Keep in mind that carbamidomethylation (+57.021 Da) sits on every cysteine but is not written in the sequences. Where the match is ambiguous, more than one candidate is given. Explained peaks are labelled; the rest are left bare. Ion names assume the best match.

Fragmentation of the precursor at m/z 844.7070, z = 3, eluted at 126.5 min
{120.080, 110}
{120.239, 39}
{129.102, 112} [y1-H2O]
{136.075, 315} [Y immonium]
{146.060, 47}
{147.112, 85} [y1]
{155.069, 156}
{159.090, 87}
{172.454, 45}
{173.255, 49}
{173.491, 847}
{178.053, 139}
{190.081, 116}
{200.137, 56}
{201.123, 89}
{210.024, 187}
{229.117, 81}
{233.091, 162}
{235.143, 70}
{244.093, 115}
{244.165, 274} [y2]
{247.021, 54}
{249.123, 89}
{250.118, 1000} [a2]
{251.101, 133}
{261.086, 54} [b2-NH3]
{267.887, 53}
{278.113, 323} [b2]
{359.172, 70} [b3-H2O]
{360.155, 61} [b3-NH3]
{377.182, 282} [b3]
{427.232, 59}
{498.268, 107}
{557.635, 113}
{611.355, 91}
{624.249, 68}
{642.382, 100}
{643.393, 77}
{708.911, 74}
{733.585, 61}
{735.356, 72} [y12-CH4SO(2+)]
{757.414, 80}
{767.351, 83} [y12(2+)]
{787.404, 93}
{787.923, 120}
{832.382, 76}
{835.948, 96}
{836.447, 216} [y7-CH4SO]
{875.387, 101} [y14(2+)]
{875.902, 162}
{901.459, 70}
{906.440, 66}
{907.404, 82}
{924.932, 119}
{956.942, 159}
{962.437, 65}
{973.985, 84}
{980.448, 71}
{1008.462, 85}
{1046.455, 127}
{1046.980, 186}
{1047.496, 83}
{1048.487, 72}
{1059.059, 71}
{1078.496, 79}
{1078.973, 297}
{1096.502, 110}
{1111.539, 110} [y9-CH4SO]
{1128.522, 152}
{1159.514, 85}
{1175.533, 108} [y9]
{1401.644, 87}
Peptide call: NYVDQYSEVCVQM(+15.99)LMHM(+15.99)QPK (30%) or NYVDQYSEVCVQM(+15.99)LM(+15.99)HMQPK (30%) or NYVDQYSEVCVQMLM(+15.99)HM(+15.99)QPK (30%)
The site of the modification is ambiguous.
Protein match: Prosaposin (Psap, Q8BFQ1); Position in protein: 242-261; Precursor neutral mass: 2531.099 Da

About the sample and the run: Species: Mus musculus. Proteolytic enzyme: trypsin. Fragmentation was carried out by HCD, with Orbitrap Fusion Lumos as the instrument.